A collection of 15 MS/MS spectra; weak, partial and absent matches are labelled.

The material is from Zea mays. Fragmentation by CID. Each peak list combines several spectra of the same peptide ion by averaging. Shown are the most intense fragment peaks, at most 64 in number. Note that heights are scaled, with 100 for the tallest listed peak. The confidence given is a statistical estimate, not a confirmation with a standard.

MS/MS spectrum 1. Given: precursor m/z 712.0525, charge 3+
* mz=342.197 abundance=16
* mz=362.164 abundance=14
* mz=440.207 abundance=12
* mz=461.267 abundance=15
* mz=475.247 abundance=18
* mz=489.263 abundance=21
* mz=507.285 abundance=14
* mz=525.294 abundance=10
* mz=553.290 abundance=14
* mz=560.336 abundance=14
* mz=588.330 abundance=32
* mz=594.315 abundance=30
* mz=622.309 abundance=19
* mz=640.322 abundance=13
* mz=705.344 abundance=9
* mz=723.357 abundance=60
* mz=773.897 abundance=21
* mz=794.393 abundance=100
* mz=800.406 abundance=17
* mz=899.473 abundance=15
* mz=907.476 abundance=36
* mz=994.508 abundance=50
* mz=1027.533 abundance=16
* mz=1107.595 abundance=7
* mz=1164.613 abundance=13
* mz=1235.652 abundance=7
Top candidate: LIDFVPDVAGLSLAESGGFVK
Assignment confidence: 0.99
Competing matches: none close
Modified residues: none; Chemical formula: C99H156N22O30; Calculated mass: 2133.1358 Da; Bonds covered: 13 of 20
Matched peaks:
y5	507.285
y6	594.315
y7	723.357
y8	794.393
y9	907.476
y10	994.508
y11	1107.595
y12	1164.613
y13	1235.652
y16(2+)	773.897
b3	342.197
b4	489.263
b5	588.330
b7	800.406
b8	899.473
b10	1027.533
y7-18	705.344
a4	461.267
a5	560.336
internal-DFV	362.164
internal-PDVAG	440.207
internal-IDFV	475.247
internal-PDVAGL	553.290

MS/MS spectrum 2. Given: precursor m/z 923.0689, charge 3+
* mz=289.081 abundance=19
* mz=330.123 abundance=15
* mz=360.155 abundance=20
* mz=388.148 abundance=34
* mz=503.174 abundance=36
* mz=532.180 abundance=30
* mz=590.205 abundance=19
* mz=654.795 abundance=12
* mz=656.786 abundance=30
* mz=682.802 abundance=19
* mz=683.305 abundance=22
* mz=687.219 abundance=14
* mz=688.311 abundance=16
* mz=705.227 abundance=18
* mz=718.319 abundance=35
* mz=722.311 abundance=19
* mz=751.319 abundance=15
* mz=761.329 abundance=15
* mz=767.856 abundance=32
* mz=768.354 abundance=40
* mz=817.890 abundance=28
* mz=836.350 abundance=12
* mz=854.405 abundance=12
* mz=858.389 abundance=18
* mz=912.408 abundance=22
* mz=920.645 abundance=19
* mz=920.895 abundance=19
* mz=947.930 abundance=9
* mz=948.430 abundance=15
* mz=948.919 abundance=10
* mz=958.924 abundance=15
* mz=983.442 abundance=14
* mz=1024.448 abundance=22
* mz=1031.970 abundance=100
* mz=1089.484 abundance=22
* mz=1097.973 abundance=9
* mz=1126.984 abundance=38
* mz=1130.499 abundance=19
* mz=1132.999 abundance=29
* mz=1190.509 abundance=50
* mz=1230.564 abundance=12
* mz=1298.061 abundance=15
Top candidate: (+42.01)-MDVDSDPAASSKPTQMDLEDQTDTK
Assignment confidence: 0.90
Competing matches: none close
Modified residues: acetylation on the N-terminus; Chemical formula: C111H179N29O49S2; Calculated mass: 2766.1848 Da; Bonds covered: 10 of 24
Matched peaks:
y7	836.350
y13(2+)	761.329
y16(2+)	912.408
y17(2+)	947.930
y18(2+)	983.442
y19(2+)	1031.970
y20(2+)	1089.484
y21(2+)	1132.999
y22(2+)	1190.509
b2	289.081
b3	388.148
b4	503.174
b5	590.205
b6	705.227
b6-18	687.219
a3	360.155
internal-DVD	330.123
y17(2+) 13C	948.430
y17(2+) 13C2	948.919

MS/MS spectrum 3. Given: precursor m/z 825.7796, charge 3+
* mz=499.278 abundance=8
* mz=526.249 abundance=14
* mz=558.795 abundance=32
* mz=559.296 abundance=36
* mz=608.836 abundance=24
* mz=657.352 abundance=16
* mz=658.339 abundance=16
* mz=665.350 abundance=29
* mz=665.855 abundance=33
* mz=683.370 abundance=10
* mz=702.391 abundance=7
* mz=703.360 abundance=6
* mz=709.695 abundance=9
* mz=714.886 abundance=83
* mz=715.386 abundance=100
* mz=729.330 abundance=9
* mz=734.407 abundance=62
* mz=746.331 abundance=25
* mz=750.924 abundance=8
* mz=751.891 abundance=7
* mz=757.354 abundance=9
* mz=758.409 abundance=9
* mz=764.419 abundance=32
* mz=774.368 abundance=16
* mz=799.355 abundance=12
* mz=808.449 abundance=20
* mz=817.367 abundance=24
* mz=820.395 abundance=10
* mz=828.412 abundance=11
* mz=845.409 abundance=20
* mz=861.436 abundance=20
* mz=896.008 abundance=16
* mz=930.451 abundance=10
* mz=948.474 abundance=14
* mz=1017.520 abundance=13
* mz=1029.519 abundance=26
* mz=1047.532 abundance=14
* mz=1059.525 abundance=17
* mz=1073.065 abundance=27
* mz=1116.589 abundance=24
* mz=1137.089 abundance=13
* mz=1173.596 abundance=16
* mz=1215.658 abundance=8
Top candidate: LLHEAGLPEGVVNVVSGFGPTAGAAL
Assignment confidence: 0.90
Competing matches: none close
Modified residues: none; Chemical formula: C112H179N29O34; Calculated mass: 2474.3169 Da; Bonds covered: 11 of 25
Matched peaks:
y8	657.352
y10	861.436
y11	948.474
y12	1047.532
b7	734.407
b10	1017.520
b11	1116.589
b11(2+)	558.795
b12	1215.658
b13(2+)	665.350
b14(2+)	714.886
b15(2+)	764.419
b22(2+)	1073.065
b24(2+)	1137.089
y11-18	930.451
y12-18	1029.519
b11(2+) 13C	559.296
b13(2+) 13C	665.855
b14(2+) 13C	715.386

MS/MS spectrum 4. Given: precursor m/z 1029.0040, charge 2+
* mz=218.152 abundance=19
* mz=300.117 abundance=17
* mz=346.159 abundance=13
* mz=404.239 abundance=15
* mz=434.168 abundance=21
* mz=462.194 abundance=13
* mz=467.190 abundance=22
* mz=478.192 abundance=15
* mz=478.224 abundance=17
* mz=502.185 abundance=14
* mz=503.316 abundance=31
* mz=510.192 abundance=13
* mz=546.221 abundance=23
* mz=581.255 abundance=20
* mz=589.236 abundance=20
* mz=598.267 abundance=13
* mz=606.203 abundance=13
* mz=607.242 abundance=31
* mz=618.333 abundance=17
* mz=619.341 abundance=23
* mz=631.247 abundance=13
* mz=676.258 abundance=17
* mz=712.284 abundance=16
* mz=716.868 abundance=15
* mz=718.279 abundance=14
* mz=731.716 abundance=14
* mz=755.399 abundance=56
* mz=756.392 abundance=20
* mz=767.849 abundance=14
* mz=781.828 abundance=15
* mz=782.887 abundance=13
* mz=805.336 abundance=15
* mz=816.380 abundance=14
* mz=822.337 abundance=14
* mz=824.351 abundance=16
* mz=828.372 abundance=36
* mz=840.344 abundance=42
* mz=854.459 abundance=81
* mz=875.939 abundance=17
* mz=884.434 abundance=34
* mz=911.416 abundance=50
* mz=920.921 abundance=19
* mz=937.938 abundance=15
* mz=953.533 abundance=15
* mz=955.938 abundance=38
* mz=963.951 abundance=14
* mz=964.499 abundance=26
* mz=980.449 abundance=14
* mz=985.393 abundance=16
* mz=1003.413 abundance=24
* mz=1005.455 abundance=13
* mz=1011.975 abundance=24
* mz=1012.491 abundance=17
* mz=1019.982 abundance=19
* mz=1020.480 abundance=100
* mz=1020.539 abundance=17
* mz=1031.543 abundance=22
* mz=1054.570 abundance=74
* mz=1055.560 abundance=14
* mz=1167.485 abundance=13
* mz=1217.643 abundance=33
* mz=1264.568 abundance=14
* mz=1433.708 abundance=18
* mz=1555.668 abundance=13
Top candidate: MGTSTFSQYTVVHDVSVAK
Assignment confidence: 0.99
Competing matches: none close
Modified residues: none; Chemical formula: C90H141N23O30S; Calculated mass: 2055.9935 Da; Bonds covered: 14 of 18
Matched peaks:
y2	218.152
y4	404.239
y5	503.316
y6	618.333
y7	755.399
y8	854.459
y9	953.533
y10	1054.570
y11	1217.643
y13(2+)	716.868
y16(2+)	884.434
b5	478.192
b7	712.284
b8	840.344
b9	1003.413
b18(2+)	955.938
y16-17(2+)	875.939
b6-18	607.242
b8-18	822.337
b9-18	985.393
b17-18(2+)	911.416
parent-18(2+)	1019.982
parent-17(2+)	1020.480
y7 13C	756.392
y10 13C	1055.560

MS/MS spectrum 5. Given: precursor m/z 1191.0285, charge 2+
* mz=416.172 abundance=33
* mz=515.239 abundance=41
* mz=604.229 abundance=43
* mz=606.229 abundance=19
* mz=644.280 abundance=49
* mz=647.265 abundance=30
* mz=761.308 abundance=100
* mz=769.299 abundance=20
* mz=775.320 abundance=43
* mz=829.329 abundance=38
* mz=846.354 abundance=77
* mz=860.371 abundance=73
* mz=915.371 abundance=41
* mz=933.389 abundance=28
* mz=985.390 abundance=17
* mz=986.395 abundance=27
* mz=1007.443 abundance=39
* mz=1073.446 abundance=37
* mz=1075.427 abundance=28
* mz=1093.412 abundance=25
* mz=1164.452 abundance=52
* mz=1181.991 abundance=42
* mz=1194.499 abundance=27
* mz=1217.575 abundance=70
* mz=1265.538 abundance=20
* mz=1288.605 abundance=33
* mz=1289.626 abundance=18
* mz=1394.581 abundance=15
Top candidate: NSDVVEMASC(+57.02)APLFVNDNDQR
Assignment confidence: 0.99
Competing matches: none close
Modified residues: carbamidomethylation on C10; Chemical formula: C97H153N29O37S2; Calculated mass: 2380.0424 Da; Bonds covered: 12 of 20
Matched peaks:
y5	647.265
y6	761.308
y7	860.371
y8	1007.443
y10	1217.575
y11	1288.605
b4	416.172
b5	515.239
b6	644.280
b7	775.320
b8	846.354
b9	933.389
b10	1093.412
b11	1164.452
b8-17	829.329
b9-18	915.371
y11 13C	1289.626

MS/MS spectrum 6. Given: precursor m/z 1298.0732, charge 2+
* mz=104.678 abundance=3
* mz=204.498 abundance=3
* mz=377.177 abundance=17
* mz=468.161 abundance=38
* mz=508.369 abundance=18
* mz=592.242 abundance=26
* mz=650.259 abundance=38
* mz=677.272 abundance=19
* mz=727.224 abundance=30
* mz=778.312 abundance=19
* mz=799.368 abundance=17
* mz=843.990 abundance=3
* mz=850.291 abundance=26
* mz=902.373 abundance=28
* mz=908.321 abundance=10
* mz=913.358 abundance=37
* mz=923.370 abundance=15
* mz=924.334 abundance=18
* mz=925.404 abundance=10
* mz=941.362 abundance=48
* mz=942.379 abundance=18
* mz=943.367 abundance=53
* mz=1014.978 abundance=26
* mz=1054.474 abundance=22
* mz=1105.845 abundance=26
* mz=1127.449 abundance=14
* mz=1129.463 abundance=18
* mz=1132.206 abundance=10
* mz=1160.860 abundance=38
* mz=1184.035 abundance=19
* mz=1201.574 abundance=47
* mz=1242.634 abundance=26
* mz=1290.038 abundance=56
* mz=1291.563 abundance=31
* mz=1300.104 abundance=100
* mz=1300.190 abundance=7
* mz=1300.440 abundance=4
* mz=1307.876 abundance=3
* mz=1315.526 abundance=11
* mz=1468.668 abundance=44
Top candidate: MEQFNQYWISSQQQYAEMQR
Assignment confidence: 0.90
Competing matches: none close
Modified residues: none; Chemical formula: C113H163N31O36S2; Calculated mass: 2594.1318 Da; Bonds covered: 5 of 19
Matched peaks:
y7	925.404
y12	1468.668
b5	650.259
b6	778.312
b7	941.362
b8	1127.449
b7-18	923.370
b7-17	924.334
internal-NQYW	592.242
b7 13C	942.379

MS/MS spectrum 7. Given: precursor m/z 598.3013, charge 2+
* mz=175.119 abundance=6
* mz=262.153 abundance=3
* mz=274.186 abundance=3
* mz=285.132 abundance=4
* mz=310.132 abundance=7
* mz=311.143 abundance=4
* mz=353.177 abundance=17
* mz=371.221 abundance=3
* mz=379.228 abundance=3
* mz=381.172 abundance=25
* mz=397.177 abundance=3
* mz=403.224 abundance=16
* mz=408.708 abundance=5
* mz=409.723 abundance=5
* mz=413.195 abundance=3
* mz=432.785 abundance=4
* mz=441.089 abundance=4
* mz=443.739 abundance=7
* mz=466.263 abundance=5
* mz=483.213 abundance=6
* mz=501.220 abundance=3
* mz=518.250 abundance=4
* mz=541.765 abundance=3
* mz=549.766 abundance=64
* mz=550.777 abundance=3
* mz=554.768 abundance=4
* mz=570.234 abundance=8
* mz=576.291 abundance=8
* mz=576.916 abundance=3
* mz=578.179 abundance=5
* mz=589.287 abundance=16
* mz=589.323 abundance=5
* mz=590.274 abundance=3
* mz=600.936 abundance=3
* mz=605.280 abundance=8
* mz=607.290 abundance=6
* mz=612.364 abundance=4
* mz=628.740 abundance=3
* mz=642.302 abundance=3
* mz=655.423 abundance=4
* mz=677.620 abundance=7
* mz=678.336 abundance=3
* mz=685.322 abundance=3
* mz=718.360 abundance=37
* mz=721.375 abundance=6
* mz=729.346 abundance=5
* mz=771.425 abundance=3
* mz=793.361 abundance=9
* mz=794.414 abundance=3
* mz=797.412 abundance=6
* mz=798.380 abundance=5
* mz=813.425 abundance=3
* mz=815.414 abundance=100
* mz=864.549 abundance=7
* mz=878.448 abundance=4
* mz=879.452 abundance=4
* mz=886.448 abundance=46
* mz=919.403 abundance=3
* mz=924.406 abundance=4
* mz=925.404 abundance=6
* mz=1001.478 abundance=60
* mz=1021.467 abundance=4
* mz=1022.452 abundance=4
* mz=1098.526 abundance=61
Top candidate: PPDAPLSDLDR
Assignment confidence: 0.99
Competing matches: none close
Modified residues: none; Chemical formula: C51H82N14O19; Calculated mass: 1194.5881 Da; Bonds covered: 9 of 10
Matched peaks:
y1	175.119
y3	403.224
y4	518.250
y5	605.280
y6	718.360
y7	815.414
y8	886.448
y9	1001.478
y10	1098.526
y10(2+)	549.766
b3	310.132
b4	381.172
b7	678.336
b8	793.361
b10	1021.467
y4-17	501.220
y7-18	797.412
y7-17	798.380
a4	353.177
parent-18(2+)	589.287
internal-PLSD	413.195

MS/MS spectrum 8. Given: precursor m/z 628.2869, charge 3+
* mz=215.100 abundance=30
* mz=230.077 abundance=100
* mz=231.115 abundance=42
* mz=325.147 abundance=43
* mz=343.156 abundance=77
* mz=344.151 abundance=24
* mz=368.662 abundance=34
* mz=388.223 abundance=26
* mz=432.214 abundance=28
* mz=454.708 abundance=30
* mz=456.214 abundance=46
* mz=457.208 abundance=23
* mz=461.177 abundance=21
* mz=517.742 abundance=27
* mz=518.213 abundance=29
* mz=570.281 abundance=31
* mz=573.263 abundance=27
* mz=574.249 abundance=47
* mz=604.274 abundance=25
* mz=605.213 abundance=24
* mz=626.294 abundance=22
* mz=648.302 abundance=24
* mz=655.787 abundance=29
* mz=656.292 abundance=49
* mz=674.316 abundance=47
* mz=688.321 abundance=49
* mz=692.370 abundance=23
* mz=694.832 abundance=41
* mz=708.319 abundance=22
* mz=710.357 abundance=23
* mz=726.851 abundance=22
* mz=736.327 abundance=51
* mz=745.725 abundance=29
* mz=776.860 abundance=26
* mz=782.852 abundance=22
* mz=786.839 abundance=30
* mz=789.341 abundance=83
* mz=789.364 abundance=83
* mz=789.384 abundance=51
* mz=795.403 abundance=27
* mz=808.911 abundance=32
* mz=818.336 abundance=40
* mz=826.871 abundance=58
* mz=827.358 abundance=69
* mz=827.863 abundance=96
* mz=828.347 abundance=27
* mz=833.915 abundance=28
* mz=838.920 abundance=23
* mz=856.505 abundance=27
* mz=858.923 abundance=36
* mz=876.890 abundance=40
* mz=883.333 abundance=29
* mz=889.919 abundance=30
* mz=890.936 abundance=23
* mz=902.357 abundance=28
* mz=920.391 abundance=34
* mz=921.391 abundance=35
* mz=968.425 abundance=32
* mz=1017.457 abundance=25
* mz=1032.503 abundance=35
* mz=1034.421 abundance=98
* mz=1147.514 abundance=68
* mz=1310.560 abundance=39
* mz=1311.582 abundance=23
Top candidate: MVN(+0.98)NIYLNMDAFHGDK
Assignment confidence: 0.65
Competing matches: MVNN(+0.98)IYLNMDAFHGDK, probability 0.35
Matched peaks for the leading candidate:
y4	456.214
y6	674.316
y7	789.364
y8	920.391
y9	1034.421
y10	1147.514
y10(2+)	574.249
y11	1310.560
y11(2+)	655.787
y14(2+)	826.871
b2	231.115
b5	573.263
b6	736.327
b13(2+)	782.852
y6-18	656.292
y8-18	902.357
y14-17(2+)	818.336
internal-N(+0.98)NI	343.156
y8 13C	921.391
y11 13C	1311.582

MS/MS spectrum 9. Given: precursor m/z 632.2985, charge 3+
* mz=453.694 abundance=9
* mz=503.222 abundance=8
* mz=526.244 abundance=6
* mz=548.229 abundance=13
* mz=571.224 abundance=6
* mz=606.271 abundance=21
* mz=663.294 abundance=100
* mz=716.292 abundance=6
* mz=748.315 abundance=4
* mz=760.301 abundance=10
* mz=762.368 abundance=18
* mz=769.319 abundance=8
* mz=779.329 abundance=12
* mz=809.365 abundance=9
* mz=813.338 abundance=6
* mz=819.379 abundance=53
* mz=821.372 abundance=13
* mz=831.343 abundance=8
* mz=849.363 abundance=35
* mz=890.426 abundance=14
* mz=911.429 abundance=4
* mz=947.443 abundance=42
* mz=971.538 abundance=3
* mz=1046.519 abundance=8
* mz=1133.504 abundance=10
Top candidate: M(+15.99)IGETTEAVGAGVGGGSSGNK
Assignment confidence: 0.90
Competing matches: none close
Modified residues: oxidation on M1; Chemical formula: C75H127N23O32S; Calculated mass: 1893.8738 Da; Bonds covered: 8 of 20
Matched peaks:
y7	606.271
y8	663.294
y9	762.368
y10	819.379
y11	890.426
y12	947.443
y13	1046.519
b5	548.229
b8	849.363
b12	1133.504
y19-17(2+)	809.365
b7-18	760.301
b8-18	831.343
a8	821.372

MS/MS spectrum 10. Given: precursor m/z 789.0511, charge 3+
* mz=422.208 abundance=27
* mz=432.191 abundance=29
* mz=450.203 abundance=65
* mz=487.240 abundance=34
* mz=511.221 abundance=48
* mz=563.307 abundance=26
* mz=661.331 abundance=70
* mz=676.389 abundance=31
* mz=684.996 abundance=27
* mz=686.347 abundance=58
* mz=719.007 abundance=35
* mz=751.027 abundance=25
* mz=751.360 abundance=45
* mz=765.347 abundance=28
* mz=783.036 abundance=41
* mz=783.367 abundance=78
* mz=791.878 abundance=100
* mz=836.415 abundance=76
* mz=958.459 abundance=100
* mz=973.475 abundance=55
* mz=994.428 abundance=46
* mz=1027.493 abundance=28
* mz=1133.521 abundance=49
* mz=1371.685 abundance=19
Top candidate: NPTHPSC(+57.02)SIPTSIHC(+57.02)LSTSLR
Assignment confidence: 0.90
Competing matches: none close
Modified residues: carbamidomethylation on C7 and carbamidomethylation on C15; Chemical formula: C98H161N31O33S2; Calculated mass: 2364.1314 Da; Bonds covered: 8 of 20
Matched peaks:
y5	563.307
y6	676.389
y7	836.415
y8	973.475
y8(2+)	487.240
y12	1371.685
y12(2+)	686.347
y17(2+)	958.459
y18(3+)	684.996
y20(3+)	751.027
b4	450.203
b9	994.428
b14(2+)	765.347
b4-18	432.191
a4	422.208
parent-18(3+)	783.036
parent-17(3+)	783.367
y20(3+) 13C	751.360

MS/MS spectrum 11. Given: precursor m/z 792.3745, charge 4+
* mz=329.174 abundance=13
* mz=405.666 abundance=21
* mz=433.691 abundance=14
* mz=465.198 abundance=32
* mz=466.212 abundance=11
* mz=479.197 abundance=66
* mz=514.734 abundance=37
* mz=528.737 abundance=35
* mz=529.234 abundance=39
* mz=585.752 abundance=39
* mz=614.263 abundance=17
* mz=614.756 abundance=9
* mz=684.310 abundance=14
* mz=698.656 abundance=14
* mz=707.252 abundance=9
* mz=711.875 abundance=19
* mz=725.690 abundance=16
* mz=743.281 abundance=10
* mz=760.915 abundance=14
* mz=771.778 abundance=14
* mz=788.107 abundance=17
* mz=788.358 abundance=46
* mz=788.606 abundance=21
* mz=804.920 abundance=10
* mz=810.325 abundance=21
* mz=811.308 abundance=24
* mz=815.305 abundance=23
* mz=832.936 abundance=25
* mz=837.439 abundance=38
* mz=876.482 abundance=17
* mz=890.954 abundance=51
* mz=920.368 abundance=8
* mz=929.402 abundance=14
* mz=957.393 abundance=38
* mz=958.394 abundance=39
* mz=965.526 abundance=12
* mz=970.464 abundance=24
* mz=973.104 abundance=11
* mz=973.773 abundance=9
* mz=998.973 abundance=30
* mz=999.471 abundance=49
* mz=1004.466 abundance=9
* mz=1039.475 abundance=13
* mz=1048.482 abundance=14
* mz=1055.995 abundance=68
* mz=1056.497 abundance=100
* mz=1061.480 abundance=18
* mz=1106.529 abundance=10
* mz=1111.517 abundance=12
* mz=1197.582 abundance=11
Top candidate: LHFHDC(+57.02)FVNGC(+57.02)DGSVLLDDKPFFIGEK
Assignment confidence: 0.90
Competing matches: none close
Modified residues: carbamidomethylation on C6 and carbamidomethylation on C11; Chemical formula: C143H208N36O42S2; Calculated mass: 3165.4688 Da; Bonds covered: 9 of 26
Matched peaks:
y7	837.439
y8	965.526
y13(2+)	760.915
y15(2+)	832.936
y17(2+)	970.464
y18(2+)	998.973
y19(2+)	1055.995
b6	810.325
b6(2+)	405.666
b7	957.393
b7(2+)	479.197
b8(2+)	528.737
b9(2+)	585.752
b10(2+)	614.263
b12-17(2+)	743.281
b13-17(2+)	771.778
b14-17(2+)	815.305
a7	929.402
parent-17(4+)	788.107
b8(2+) 13C	529.234
b10(2+) 13C	614.756
parent-17(4+) 13C	788.358
parent-17(4+) 13C2	788.606
b7 13C	958.394
y18(2+) 13C	999.471
y19(2+) 13C	1056.497

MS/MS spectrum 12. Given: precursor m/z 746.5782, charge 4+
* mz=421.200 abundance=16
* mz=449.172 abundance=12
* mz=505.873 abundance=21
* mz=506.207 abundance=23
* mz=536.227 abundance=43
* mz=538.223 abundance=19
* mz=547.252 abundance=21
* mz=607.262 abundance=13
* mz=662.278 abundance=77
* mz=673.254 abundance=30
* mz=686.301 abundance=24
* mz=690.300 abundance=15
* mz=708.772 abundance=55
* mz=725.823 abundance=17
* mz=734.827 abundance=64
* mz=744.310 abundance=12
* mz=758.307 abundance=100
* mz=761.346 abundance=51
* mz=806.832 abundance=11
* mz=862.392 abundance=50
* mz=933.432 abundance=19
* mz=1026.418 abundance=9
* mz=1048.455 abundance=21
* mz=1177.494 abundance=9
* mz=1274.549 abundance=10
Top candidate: (+42.01)-MEHDAHAEASSHAVPPPEDATVDDWAR
Assignment confidence: 0.90
Competing matches: none close
Modified residues: acetylation on the N-terminus; Chemical formula: C126H183N37O46S; Calculated mass: 2982.2839 Da; Bonds covered: 12 of 26
Matched peaks:
y4	547.252
y5	662.278
y6	761.346
y7	862.392
y8	933.432
y9	1048.455
y10	1177.494
y11	1274.549
y12(2+)	686.301
y13(2+)	734.827
b12(2+)	673.254
b12(3+)	449.172
b13(2+)	708.772
b14(2+)	758.307
b14(3+)	505.873
b15(2+)	806.832
b15(3+)	538.223
y13-18(2+)	725.823
internal-PPPE	421.200
internal-PPPED	536.227
internal-PPPEDA	607.262
b14(3+) 13C	506.207

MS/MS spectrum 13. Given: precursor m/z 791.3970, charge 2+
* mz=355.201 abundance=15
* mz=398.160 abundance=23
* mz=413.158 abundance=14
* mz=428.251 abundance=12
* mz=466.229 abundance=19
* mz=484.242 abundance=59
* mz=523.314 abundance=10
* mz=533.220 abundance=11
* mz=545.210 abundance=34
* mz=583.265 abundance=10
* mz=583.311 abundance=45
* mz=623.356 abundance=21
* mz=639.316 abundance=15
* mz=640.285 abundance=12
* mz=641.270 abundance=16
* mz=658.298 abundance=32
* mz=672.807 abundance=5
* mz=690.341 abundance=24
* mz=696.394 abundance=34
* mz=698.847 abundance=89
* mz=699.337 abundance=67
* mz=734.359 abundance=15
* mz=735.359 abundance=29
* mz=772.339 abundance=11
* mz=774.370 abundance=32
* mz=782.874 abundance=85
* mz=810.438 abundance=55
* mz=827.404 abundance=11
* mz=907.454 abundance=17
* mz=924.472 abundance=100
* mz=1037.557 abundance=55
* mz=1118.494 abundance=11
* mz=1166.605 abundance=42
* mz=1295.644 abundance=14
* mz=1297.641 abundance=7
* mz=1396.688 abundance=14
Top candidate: NATEELNNIVEHAK
Assignment confidence: 0.99
Competing matches: none close
Modified residues: none; Chemical formula: C66H108N20O25; Calculated mass: 1580.7794 Da; Bonds covered: 11 of 13
Matched peaks:
y3	355.201
y4	484.242
y5	583.311
y6	696.394
y7	810.438
y8	924.472
y9	1037.557
y10	1166.605
y11	1295.644
y12	1396.688
y12(2+)	698.847
y13(2+)	734.359
b5	545.210
b6	658.298
b7	772.339
y4-18	466.229
y8-17	907.454
y11-18(2+)	639.316
y12-17(2+)	690.341
b4-18	398.160
b6-18	640.285
b6-17	641.270
parent-17(2+)	782.874
y12(2+) 13C	699.337

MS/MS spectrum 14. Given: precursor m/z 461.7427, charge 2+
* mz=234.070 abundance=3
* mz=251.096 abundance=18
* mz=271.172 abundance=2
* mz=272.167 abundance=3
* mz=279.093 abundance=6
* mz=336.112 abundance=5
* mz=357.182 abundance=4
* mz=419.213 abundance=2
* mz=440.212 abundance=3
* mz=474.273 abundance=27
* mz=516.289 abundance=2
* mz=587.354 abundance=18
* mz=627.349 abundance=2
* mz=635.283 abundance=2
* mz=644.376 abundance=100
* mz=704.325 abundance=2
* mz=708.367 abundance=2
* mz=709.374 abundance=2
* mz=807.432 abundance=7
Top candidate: N(+0.98)YGIWLR
Assignment confidence: 0.99
Competing matches: none close
Modified residues: deamidation on N1; Chemical formula: C44H63N11O11; Calculated mass: 921.4709 Da; Bonds covered: 4 of 6
Matched peaks:
y3	474.273
y4	587.354
y5	644.376
y6	807.432
b2	279.093
b3	336.112
y2-17	271.172
y5-17	627.349
a2	251.096
internal-GIW	357.182

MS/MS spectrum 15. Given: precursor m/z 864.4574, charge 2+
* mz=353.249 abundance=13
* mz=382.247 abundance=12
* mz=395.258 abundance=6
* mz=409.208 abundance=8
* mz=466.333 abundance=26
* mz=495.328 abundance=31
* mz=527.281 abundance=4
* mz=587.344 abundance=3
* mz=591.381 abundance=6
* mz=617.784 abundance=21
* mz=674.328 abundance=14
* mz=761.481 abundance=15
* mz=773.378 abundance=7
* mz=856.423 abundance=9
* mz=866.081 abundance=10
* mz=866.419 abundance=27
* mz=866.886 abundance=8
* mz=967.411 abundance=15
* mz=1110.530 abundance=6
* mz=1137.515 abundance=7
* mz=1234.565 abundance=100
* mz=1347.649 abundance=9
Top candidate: PAVILPGLGNNTGDYAR
Assignment confidence: 0.90
Competing matches: none close
Modified residues: none; Chemical formula: C76H122N22O24; Calculated mass: 1726.9002 Da; Bonds covered: 4 of 16
Matched peaks:
y9	967.411
y11	1137.515
y12	1234.565
y12(2+)	617.784
y13	1347.649
y13(2+)	674.328
b6	591.381
b8	761.481